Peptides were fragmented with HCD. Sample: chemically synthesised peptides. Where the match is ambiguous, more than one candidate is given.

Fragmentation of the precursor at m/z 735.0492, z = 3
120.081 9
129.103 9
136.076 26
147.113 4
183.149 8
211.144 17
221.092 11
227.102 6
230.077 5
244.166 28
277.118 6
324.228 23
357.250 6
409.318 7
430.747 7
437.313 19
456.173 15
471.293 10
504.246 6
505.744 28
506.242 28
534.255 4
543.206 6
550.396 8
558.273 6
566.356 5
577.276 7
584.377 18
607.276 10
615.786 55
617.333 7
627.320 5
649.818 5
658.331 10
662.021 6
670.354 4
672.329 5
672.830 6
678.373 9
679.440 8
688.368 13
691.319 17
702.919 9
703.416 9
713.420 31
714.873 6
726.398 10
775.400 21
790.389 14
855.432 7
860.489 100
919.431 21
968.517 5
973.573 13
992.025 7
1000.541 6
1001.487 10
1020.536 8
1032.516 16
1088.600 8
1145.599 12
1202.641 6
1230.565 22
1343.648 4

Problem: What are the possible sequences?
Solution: {"YGPEKISPENDIFEINLPK": "confident"}

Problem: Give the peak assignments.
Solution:
| m/z | ion |
|---|---|
| 120.081 | immonium F |
| 129.103 | y1-H2O |
| 136.076 | immonium Y |
| 147.113 | y1 |
| 183.149 | internal LP-CO |
| 211.144 | internal LP |
| 221.092 | b2 |
| 227.102 | internal PE |
| 230.077 | internal ND |
| 244.166 | y2 |
| 277.118 | internal FE |
| 357.250 | y3 |
| 430.747 | y7(2+) |
| 456.173 | internal PEND |
| 471.293 | y4 |
| 504.246 | internal FEIN |
| 558.273 | b10(2+) |
| 584.377 | y5 |
| 607.276 | b11-NH3(2+) |
| 615.786 | b11(2+) |
| 670.354 | b6-H2O |
| 672.329 | b12(2+) |
| 672.830 | b12(2+) iso1 |
| 688.368 | b6 |
| 713.420 | y6 |
| 714.873 | y12(2+) |
| 775.400 | b7 |
| 855.432 | b8-NH3 |
| 860.489 | y7 |
| 973.573 | y8 |
| 992.025 | y17(2+) |
| 1001.487 | b9 |
| 1020.536 | y18(2+) |
| 1088.600 | y9 |
| 1202.641 | y10 |
| 1230.565 | b11 |
| 1343.648 | b12 |

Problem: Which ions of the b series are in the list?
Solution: b2, b6, b7, b9, b10, b11 and b12.

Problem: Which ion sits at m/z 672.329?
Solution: At m/z 672.329 the ion is b12(2+), which denotes the first 12 residues (YGPEKISPENDI), charge 2+.

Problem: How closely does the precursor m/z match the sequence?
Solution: +2.2 ppm, based on a calculated m/z of 735.0476.

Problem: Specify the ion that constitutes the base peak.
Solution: m/z 860.489 = y7; the last 7 residues (FEINLPK), charge 1+.